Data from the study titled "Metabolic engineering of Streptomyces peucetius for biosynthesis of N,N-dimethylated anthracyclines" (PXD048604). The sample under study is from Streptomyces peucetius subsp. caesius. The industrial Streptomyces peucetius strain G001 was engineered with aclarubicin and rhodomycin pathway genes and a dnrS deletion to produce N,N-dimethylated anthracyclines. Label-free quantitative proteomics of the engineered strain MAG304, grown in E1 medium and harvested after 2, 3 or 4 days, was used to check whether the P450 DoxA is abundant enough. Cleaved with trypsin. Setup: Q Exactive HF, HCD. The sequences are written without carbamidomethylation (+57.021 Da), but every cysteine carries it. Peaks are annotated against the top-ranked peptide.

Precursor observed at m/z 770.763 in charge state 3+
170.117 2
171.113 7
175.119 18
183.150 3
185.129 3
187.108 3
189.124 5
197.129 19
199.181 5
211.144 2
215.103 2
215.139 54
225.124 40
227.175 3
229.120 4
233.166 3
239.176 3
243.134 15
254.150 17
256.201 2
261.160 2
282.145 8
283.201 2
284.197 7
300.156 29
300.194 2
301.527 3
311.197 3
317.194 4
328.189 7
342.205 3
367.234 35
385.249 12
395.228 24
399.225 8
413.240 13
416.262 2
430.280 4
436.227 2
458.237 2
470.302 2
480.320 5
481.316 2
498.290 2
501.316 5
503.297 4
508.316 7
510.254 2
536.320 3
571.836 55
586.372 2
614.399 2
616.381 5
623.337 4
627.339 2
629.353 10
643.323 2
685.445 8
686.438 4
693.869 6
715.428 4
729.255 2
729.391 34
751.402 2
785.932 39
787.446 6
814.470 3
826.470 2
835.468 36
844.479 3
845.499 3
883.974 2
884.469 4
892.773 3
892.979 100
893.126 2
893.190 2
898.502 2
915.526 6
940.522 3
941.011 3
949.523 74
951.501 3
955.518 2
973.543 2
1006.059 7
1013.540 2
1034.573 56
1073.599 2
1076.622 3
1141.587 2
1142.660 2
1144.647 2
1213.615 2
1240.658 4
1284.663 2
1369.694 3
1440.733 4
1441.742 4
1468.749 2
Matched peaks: none
ID: unidentified
Precursor neutral mass: 2309.267 Da